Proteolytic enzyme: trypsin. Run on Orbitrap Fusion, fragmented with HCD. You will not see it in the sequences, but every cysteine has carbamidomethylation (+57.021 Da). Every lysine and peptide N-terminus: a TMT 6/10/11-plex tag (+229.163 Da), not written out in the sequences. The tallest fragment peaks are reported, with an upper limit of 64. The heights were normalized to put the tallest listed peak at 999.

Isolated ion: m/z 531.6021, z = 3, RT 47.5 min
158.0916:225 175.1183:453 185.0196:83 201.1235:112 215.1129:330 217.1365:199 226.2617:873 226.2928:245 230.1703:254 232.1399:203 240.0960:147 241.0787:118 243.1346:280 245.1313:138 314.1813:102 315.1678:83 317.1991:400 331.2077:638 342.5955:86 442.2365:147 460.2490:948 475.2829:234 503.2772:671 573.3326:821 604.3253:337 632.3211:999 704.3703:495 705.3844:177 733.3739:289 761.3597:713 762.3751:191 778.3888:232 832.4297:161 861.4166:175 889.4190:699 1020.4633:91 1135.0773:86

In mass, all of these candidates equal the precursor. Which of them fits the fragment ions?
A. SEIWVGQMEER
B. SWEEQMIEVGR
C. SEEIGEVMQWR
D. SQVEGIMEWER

B, namely SWEEQMIEVGR. Matched b and y ions by option: 2 for A, 13 for B, 3 for C and 2 for D.

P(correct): 99%
Peak annotations:
| m/z | ion |
|---|---|
| 158.0916 | y1-NH3+ |
| 175.1183 | y1+ |
| 215.1129 | y2-NH3+ |
| 217.1365 | int(MI-CO) |
| 230.1703 | whole tag |
| 232.1399 | y2+ |
| 243.1346 | int(IE) |
| 245.1313 | int(MI) |
| 314.1813 | y3-NH3+ |
| 317.1991 | b1+ |
| 331.2077 | y3+ |
| 442.2365 | y4-H2O+ |
| 460.2490 | y4+ |
| 475.2829 | a2+ |
| 503.2772 | b2+ |
| 573.3326 | y5+ |
| 604.3253 | a3+ |
| 632.3211 | b3+ |
| 704.3703 | y6+ |
| 761.3597 | b4+ |
| 832.4297 | y7+ |
| 889.4190 | b5+ |
| 1020.4633 | b6+ |